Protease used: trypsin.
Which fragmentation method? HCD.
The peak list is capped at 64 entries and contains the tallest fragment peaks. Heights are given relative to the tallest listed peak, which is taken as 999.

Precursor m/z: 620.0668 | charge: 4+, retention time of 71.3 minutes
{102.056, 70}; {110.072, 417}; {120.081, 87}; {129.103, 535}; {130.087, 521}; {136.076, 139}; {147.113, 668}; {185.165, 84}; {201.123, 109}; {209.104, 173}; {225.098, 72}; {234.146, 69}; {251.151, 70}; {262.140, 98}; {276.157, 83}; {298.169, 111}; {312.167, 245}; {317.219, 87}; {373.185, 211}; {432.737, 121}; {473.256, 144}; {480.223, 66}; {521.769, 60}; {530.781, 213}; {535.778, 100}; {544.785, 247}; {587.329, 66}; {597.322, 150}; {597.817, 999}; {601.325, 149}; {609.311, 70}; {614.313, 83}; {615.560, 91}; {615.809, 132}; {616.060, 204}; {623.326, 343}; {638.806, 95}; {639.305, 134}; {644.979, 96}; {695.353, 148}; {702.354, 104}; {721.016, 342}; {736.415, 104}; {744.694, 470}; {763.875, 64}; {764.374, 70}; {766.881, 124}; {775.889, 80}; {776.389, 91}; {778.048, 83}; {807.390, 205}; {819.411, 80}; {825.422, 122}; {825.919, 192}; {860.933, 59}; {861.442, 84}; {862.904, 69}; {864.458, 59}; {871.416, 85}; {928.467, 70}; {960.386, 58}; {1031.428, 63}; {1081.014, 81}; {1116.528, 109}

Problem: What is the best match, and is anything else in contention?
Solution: TRDLHIQSHISEN[Deamidated]RDEVEAVK
Reliability: 99%

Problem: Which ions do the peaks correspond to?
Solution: 102.056: imm(E); 110.072: imm(H); 129.103: y1-H2O+; 130.087: y1-NH3+; 147.113: y1+; 201.123: internal-IS; 225.098: internal-SH; 251.151: internal-LH; 312.167: b5++; 317.219: y3+; 373.185: b3+; 432.737: b7++; 473.256: y8++; 521.769: y9-H2O++; 535.778: b9-H2O++; 544.785: b9++; 601.325: b10++; 615.560: parent-H2O++++; 615.809: parent-NH3++++; 616.060: parent-NH3++++ 13C; 623.326: b5+; 638.806: y11++; 639.305: y11++ 13C; 644.979: b16+++; 695.353: y12++; 702.354: y18+++; 721.016: b18+++; 736.415: b6+; 744.694: b19+++; 763.875: y13++; 764.374: y13++ 13C; 766.881: b13++; 807.390: y14++; 862.904: y15-NH3++; 864.458: b7+; 871.416: y15++; 928.467: y8-NH3+; 1081.014: b18++; 1116.528: b19++

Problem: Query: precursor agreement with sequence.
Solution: We calculate m/z 620.0649, so the error is +3.0 ppm.

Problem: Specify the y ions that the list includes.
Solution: y1, y3, y8, y11, y12, y13, y14, y15 and y18.

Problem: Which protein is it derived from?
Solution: Guanine deaminase (GDA, Q9Y2T3), residues 232 to 252.